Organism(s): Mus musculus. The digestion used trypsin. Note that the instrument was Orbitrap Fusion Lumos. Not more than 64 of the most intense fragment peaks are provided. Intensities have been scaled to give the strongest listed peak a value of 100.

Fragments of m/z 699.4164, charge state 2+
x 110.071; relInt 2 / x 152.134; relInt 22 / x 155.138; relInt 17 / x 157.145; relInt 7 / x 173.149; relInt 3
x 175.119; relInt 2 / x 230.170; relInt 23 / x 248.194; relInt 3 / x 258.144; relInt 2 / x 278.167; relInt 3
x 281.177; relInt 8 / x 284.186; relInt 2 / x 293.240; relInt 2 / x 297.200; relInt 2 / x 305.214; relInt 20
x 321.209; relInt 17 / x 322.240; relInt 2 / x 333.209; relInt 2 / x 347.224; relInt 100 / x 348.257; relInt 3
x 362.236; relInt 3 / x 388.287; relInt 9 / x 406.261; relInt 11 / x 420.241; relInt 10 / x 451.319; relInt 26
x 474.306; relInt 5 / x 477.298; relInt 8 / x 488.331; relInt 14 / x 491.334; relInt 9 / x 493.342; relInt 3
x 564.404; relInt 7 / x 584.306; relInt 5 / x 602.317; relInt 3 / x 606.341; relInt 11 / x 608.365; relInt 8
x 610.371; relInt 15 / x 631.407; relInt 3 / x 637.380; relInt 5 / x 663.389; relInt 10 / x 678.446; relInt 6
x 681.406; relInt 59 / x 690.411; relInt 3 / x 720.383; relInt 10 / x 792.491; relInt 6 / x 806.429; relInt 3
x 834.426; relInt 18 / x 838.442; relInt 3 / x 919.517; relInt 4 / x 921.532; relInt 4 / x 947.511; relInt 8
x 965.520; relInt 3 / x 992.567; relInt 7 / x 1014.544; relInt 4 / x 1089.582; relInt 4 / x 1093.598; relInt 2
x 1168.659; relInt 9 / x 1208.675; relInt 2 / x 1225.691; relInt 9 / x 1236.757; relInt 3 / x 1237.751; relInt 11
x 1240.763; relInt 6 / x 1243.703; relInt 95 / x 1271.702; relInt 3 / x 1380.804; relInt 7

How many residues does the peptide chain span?
Its length is 7 residues.

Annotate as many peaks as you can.
tag ion = 305.214, b1 = 406.261, y1 = 451.319, b2 = 477.298, y2 = 564.404, b3 = 606.341, y3 = 678.446, precursor-H2O++ = 690.411, b4 = 720.383, y4 = 792.491, a5 = 806.429, b5 = 834.426, a6 = 919.517, y5 = 921.532, b6 = 947.511, y6 = 992.567

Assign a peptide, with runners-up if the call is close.
1. [+304.2071]-TAENNLK[+304.2071] - 0.99

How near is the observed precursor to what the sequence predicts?
Referenced to the computed m/z of 699.4158, the error is +0.8 ppm.

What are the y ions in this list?
y1, y2, y3, y4, y5 and y6.

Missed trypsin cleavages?
No missed sites.

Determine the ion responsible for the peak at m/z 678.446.
Ion y3 is the peak at m/z 678.446: the last 3 residues (NLK), charge 1+.